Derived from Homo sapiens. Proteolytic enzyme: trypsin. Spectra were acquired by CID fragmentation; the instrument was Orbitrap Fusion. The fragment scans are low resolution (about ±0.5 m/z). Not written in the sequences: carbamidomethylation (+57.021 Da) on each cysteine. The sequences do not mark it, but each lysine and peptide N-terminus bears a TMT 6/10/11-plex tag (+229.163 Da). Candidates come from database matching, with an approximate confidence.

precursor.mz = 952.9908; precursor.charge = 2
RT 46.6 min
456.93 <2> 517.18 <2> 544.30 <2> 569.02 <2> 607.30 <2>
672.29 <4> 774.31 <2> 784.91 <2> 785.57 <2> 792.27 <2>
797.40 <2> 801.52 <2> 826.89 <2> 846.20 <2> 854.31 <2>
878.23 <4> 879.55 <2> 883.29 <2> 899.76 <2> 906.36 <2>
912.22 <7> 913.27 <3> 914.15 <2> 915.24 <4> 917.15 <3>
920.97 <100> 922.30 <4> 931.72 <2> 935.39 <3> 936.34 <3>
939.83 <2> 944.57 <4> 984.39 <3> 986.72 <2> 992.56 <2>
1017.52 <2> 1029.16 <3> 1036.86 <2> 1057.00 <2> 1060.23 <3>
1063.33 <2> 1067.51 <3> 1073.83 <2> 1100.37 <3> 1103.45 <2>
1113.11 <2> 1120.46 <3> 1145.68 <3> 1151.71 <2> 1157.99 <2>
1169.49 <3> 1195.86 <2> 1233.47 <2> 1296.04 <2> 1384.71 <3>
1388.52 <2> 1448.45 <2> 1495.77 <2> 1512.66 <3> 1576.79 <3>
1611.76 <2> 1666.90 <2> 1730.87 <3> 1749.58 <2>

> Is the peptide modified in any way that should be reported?
Yes. Present: oxidation on M8.

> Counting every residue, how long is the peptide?
It contains 14 residues.

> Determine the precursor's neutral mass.
It comes to 1903.967 Da, via (m/z − 1.00728) × 2.

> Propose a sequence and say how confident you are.
VQSQLQAM[Oxidation]QENVER - secure

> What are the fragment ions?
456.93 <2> [?] 517.18 <2> [y4] 544.30 <2> [b3] 569.02 <2> [?] 607.30 <2> [?]
672.29 <4> [b4] 774.31 <2> [y6] 784.91 <2> [?] 785.57 <2> [?] 792.27 <2> [?]
797.40 <2> [?] 801.52 <2> [?] 826.89 <2> [?] 846.20 <2> [?] 854.31 <2> [?]
878.23 <4> [?] 879.55 <2> [?] 883.29 <2> [?] 899.76 <2> [?] 906.36 <2> [?]
912.22 <7> [?] 913.27 <3> [?] 914.15 <2> [?] 915.24 <4> [?] 917.15 <3> [?]
920.97 <100> [y7] 922.30 <4> [?] 931.72 <2> [?] 935.39 <3> [?] 936.34 <3> [?]
939.83 <2> [?] 944.57 <4> [?] 984.39 <3> [b7] 986.72 <2> [?] 992.56 <2> [?]
1017.52 <2> [?] 1029.16 <3> [?] 1036.86 <2> [?] 1057.00 <2> [?] 1060.23 <3> [?]
1063.33 <2> [?] 1067.51 <3> [?] 1073.83 <2> [?] 1100.37 <3> [?] 1103.45 <2> [?]
1113.11 <2> [?] 1120.46 <3> [y9] 1145.68 <3> [?] 1151.71 <2> [?] 1157.99 <2> [?]
1169.49 <3> [?] 1195.86 <2> [?] 1233.47 <2> [y10] 1296.04 <2> [?] 1384.71 <3> [?]
1388.52 <2> [b10] 1448.45 <2> [y12] 1495.77 <2> [?] 1512.66 <3> [?] 1576.79 <3> [y13]
1611.76 <2> [?] 1666.90 <2> [?] 1730.87 <3> [b13] 1749.58 <2> [?]

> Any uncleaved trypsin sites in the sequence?
None.

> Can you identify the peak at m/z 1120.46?
Peak m/z 1120.46 -> y9: the last 9 residues (QAMQENVER), charge 1+.

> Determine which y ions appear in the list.
y4, y6, y7, y9, y10, y12 and y13.